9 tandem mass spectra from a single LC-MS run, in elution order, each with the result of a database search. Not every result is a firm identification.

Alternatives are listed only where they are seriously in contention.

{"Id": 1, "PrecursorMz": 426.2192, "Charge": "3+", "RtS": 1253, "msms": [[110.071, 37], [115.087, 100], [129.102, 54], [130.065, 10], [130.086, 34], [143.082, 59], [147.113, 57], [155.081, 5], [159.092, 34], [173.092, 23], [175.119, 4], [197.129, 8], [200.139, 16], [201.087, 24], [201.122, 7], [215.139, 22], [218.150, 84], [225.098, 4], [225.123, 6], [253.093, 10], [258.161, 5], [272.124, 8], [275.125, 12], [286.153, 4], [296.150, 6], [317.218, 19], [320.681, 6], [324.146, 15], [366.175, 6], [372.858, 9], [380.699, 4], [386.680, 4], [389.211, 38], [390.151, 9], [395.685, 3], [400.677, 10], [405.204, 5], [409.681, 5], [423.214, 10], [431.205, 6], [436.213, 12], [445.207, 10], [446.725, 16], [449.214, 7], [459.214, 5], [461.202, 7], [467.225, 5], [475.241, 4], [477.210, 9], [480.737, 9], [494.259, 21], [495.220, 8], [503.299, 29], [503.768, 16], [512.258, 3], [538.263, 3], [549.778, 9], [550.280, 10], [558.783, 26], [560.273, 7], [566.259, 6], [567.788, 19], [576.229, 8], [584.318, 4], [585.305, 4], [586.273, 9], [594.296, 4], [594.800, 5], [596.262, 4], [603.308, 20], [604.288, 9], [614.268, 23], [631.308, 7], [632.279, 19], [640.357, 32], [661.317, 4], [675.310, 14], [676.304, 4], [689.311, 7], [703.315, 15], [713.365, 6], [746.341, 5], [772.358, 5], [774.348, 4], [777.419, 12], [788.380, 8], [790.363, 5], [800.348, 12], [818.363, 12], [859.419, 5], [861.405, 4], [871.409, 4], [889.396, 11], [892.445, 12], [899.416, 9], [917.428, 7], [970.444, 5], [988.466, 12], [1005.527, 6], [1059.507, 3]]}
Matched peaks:
a2	115.087
y2	218.150
b2	143.082
y1	147.113
y1-H2O	129.102
y6^2+	389.211
immonium H	110.071
immonium W	159.092
y1-NH3	130.086
y5	640.357
y4	503.299
y9-H2O^2+	558.783
internal AE	201.087
internal AE-CO	173.092
y8-H2O^2+	494.259
y10^2+	603.308
y9^2+	567.788
y3	317.218
y7^2+	446.725
y2-H2O	200.139
internal HW	324.146
y6	777.419
y7	892.445
internal HH	275.125
internal DH	253.093
internal HWV	423.214
internal DHH	390.151
b3	272.124
internal ELDH	495.220
internal DHHW	576.229
y2-NH3	201.122
internal HHW	461.202
internal HHWV	560.273
y8	1005.527
internal LDH	366.175
internal HW-CO	296.150
y5^2+	320.681
internal WV-CO	258.161
y10-H2O^2+ M+1	594.800
internal WV	286.153
b7	774.348
internal DH-CO	225.098
y6-NH3^2+	380.699
y10-H2O^2+	594.296
b9	1059.507
Candidate: AAELDHHWVAK
Match confidence: near certain
Residues the ladder does not order: none

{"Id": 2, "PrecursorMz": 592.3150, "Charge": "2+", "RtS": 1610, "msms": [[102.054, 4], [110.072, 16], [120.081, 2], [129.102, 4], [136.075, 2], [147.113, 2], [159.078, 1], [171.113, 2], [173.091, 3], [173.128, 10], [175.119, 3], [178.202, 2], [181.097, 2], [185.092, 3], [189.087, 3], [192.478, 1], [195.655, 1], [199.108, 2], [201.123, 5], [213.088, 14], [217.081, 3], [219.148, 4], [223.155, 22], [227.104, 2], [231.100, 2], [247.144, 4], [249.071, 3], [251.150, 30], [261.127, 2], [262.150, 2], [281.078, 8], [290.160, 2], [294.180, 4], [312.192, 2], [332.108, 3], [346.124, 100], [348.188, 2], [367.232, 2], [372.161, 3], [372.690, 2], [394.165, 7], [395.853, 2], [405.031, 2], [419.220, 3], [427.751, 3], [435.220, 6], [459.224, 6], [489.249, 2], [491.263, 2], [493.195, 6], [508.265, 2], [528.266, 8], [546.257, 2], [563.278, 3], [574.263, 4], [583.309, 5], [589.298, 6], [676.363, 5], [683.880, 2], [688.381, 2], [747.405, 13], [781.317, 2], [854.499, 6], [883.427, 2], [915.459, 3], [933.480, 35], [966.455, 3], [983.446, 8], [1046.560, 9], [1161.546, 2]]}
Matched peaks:
y9	933.480
b2	251.150
a2	223.155
immonium H	110.072
y8	747.405
y10	1046.560
y5	435.220
p-H2O^2+	583.309
y7	676.363
y1-H2O	129.102
y6	563.278
b3-H2O	419.220
y6-NH3	546.257
b4	508.265
y4	348.188
y1	147.113
Candidate: HLWAIQSGGSK
Match confidence: near certain
Residues the ladder does not order: G8-S10

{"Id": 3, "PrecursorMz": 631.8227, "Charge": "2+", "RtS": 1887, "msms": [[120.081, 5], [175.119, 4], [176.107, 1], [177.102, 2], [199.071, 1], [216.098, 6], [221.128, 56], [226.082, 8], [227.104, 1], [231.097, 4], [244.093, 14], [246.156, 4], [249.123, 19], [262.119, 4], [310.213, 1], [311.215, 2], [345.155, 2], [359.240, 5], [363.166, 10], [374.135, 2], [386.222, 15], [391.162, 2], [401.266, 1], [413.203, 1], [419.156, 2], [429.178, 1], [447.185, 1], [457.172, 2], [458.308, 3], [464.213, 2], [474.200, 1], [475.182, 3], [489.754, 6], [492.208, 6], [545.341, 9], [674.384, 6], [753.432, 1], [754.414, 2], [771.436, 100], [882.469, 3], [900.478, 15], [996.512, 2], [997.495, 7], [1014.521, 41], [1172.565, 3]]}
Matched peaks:
y7	771.436
a2	221.128
y9	1014.521
b2	249.123
y7^2+	386.222
y8	900.478
internal NE	244.093
b3	363.166
y5	545.341
internal NE-H2O	226.082
y9-NH3	997.495
b4	492.208
internal NE-CO	216.098
y6	674.384
y3	359.240
immonium F	120.081
y2	246.156
internal FN	262.119
y1	175.119
b4-NH3	475.182
y8-H2O	882.469
y4	458.308
a4	464.213
internal FNE	391.162
b3-H2O	345.155
y9-H2O	996.512
y7-NH3	754.414
internal EP	227.104
y7-H2O	753.432
internal PESV	413.203
b4-H2O	474.200
Candidate: TFNEPESVIAR
Match confidence: near certain
Residues the ladder does not order: T1-F2

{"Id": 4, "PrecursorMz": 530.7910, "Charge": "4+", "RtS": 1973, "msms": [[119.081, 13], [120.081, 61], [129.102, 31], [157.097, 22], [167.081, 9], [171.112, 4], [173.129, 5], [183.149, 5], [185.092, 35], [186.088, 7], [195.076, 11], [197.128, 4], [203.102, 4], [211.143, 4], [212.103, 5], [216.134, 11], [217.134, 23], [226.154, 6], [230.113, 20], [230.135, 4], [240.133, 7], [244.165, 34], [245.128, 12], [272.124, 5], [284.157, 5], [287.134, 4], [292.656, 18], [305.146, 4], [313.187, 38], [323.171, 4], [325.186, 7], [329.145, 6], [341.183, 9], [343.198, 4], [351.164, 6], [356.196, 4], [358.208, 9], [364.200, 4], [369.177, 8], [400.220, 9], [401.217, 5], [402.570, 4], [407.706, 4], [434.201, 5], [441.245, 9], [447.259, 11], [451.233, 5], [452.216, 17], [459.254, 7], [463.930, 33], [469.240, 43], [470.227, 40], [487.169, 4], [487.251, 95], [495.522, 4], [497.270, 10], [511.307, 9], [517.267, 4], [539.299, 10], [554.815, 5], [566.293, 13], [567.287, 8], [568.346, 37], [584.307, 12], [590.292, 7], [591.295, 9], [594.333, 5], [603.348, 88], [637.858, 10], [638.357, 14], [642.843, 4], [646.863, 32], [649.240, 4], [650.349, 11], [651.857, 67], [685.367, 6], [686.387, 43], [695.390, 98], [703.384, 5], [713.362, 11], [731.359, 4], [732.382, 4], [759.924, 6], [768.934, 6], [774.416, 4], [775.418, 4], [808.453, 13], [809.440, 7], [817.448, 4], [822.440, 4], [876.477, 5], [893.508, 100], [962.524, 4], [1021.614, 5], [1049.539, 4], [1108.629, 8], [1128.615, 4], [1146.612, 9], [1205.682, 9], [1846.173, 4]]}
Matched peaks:
y8	893.508
y13^2+	695.390
b5	487.251
y11^2+	603.348
immonium F	120.081
b5-H2O	469.240
y13-H2O^2+	686.387
b5-NH3	470.227
internal PSK	313.187
y5	568.346
internal PS	185.092
y2	244.165
y13^3+	463.930
y12^2+	646.863
y1-H2O	129.102
internal PF-CO	217.134
internal PS-CO	157.097
b2	230.113
y12-NH3^2+	638.357
y15-H2O^2+	808.453
b6-H2O	566.293
internal PF	245.128
b6	584.307
y8^2+	447.259
internal PVEPLN	650.349
b7-H2O	713.362
internal SK	216.134
internal PSPSK	497.270
y12-H2O^2+	637.858
y3-NH3	341.183
internal PS-H2O	167.081
y3	358.208
y11	1205.682
internal SPSK	400.220
y9^2+	511.307
b6-NH3	567.287
y10	1108.629
internal PSPS	369.177
internal QG	186.088
a5	459.254
internal PLN	325.186
y14-H2O^2+	759.924
y2-H2O	226.154
y14^2+	768.934
y9	1021.614
y10^2+	554.815
y8-NH3	876.477
internal LP-CO	183.149
b14-H2O^2+	703.384
internal SPS	272.124
b2-H2O	212.103
y11-H2O^2+	594.333
internal LP	211.143
internal PV	197.128
b3	287.134
y11^3+	402.570
y15^2+	817.448
Candidate: TQGSLPFPSPSKPVEPLNPK
Match confidence: near certain
Residues the ladder does not order: T1-Q2, S4-L5, P13-E15, P16-L17, P19-K20

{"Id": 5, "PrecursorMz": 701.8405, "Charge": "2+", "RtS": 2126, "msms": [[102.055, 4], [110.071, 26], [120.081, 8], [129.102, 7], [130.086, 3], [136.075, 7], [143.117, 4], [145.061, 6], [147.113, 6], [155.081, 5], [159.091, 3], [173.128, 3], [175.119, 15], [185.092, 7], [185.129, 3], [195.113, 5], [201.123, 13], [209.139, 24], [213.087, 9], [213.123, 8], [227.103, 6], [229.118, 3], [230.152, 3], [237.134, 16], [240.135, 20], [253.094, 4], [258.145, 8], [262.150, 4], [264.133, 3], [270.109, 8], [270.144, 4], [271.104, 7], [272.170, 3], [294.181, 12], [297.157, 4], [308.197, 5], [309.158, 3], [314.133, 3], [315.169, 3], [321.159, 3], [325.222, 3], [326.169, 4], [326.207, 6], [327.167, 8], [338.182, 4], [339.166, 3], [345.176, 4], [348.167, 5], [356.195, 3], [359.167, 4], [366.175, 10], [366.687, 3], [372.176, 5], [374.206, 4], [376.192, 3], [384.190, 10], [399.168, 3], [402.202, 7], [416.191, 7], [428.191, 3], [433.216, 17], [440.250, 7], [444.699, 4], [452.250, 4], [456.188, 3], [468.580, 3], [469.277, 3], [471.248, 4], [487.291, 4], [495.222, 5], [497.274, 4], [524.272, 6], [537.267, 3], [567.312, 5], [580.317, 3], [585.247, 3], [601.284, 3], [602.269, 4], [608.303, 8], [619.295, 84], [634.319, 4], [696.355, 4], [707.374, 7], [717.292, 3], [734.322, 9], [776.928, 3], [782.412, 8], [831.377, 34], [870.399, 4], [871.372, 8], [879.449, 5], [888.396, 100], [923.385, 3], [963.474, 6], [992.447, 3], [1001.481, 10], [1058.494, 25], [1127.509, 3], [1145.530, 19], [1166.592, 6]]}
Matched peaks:
y8	888.396
y5	619.295
y7	831.377
y10	1058.494
b3-H2O	240.135
y11	1145.530
y4	433.216
y1	175.119
internal SL	201.123
y9	1001.481
b5-H2O	384.190
internal PD	213.087
y6	734.322
b3	258.145
y8-NH3	871.372
b4-H2O	327.167
internal GPD	270.109
y7^2+	416.191
internal PD-CO	185.092
b5	402.202
b2	145.061
internal GP	155.081
y2	262.150
y5-NH3	602.269
b6-H2O	497.274
b4	345.176
a5	374.206
y8^2+	444.699
y3-NH3	359.167
y5-H2O	601.284
internal SGIG	315.169
internal SL-CO	173.128
y11-H2O	1127.509
immonium W	159.091
internal PDW	399.168
internal GPDW	456.188
a3	230.152
y3	376.192
y6-NH3	717.292
Candidate: GSLSGIGPDWGNSR
Match confidence: near certain
Residues the ladder does not order: G1-S2

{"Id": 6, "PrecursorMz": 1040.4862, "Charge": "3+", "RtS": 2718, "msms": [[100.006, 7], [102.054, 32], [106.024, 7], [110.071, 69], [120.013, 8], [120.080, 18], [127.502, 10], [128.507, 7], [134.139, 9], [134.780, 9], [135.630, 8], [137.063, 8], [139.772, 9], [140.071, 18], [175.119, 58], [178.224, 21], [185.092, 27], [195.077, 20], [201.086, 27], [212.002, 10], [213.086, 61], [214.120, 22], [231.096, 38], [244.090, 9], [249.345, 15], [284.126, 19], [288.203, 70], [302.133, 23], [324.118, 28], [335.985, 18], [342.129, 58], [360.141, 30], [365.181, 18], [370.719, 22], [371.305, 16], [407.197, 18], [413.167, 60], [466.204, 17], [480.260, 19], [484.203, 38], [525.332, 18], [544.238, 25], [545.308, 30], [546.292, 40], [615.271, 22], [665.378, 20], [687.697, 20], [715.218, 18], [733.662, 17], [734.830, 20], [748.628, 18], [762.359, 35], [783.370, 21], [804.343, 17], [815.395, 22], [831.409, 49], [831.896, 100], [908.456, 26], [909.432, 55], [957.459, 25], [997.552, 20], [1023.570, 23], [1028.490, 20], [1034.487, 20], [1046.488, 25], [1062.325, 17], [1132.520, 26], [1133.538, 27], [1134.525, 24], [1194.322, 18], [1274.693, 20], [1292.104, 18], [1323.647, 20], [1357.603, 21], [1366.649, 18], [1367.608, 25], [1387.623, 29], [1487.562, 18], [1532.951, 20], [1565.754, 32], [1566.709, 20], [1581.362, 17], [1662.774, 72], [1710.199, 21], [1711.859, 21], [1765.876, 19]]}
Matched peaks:
y2	288.203
immonium H	110.071
b2-H2O	213.086
b4-H2O	413.167
y1	175.119
b3-H2O	342.129
y14^2+	831.409
b2	231.096
b5-H2O	484.203
a1	102.054
y4	545.308
b3	360.141
b14	1387.623
y7	908.456
y9	1132.520
internal TEA	302.133
internal AAA	214.120
y8-NH3	1028.490
y18^2+	1034.487
internal TEA-H2O	284.126
immonium F	120.080
y11	1366.649
Candidate: ETEAAAGTLAHMGFAPPTSFSHFTDQELR
Match confidence: very likely
Residues the ladder does not order: E1-T2, A4-H11, M12-F14, P16-T18, S19-F20, S21-H22, F23-D25, Q26-E27

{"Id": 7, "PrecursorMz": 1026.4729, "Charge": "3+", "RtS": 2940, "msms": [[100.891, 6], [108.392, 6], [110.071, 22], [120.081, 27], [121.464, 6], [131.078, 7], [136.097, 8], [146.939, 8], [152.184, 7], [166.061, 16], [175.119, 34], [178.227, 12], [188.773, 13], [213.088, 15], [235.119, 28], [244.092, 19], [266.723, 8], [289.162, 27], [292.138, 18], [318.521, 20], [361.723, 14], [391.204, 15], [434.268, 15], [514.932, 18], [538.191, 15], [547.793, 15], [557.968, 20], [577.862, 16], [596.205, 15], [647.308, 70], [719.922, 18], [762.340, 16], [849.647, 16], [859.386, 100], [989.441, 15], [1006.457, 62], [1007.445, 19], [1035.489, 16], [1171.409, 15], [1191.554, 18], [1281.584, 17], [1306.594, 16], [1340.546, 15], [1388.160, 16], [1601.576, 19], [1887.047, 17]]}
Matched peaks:
y7	859.386
y5	647.308
y8	1006.457
y1	175.119
internal PH	235.119
immonium F	120.081
y2	289.162
immonium H	110.071
internal EN	244.092
internal PHG	292.138
y6	762.340
y8-NH3	989.441
internal PD	213.088
Candidate: MDENYNLLPHGVNFQDAIFPDTQENR
Match confidence: toss-up

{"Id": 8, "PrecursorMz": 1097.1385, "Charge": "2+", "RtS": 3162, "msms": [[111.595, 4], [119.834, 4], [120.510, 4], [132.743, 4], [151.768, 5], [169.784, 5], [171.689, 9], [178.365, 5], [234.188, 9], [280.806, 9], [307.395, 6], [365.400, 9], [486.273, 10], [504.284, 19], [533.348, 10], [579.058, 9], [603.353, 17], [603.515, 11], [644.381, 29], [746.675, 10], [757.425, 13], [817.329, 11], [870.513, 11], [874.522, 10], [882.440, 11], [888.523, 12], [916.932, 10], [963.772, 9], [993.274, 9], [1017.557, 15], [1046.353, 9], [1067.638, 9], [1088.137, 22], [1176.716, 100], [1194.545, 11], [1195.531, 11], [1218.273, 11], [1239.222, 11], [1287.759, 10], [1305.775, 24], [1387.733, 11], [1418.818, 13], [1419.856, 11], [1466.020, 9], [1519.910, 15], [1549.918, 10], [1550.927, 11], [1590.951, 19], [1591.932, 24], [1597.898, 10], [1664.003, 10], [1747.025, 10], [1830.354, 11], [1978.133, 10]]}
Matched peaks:
y10	1176.716
y5	644.381
y11	1305.775
p-H2O^2+	1088.137
y14	1590.951
b5	504.284
b6	603.353
y13	1519.910
b10	1017.557
y12	1418.818
b8-H2O	757.425
b9	888.523
b9-H2O	870.513
b15 M+1	1550.927
y11-H2O	1287.759
b15	1549.918
y16	1747.025
b5-H2O	486.273
internal PPKPI	533.348
Candidate: VSFLGVATIEPPKPIPLTWK
Match confidence: very likely
Residues the ladder does not order: V1-L4, P11-I15, P16-K20

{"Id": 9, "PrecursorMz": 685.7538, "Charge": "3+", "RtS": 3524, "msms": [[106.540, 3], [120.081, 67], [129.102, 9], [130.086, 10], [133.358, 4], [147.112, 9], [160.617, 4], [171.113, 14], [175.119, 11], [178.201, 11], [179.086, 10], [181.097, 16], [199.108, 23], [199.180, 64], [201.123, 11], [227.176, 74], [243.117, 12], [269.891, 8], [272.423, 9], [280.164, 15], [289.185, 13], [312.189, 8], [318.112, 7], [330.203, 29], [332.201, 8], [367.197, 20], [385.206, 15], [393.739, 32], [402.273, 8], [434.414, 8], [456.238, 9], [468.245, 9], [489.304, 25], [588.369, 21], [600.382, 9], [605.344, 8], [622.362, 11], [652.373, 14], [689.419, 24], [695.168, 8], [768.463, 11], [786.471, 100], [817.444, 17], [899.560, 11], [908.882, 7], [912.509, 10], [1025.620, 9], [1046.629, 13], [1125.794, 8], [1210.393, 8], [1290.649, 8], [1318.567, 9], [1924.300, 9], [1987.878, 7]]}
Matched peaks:
y8	786.471
b2	227.176
immonium F	120.081
a2	199.180
y8^2+	393.739
y5	489.304
y7	689.419
internal PT	199.108
y6	588.369
internal PT-H2O	181.097
internal PTVS	385.206
internal PT-CO	171.113
y10	1046.629
y3	289.185
y9	899.560
y8-H2O	768.463
y2-NH3	201.123
y1-NH3	130.086
y1	147.112
y1-H2O	129.102
y4	402.273
internal LPT	312.189
Candidate: LLLPTLSSLAFLPTVSIAAK
Match confidence: near certain
Residues the ladder does not order: L3-A10

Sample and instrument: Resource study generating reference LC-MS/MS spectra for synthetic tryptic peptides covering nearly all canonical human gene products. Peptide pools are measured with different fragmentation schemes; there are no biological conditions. Sample details: run type: standard. Fragmentation was carried out by HCD. These are synthetic peptides, not a digest.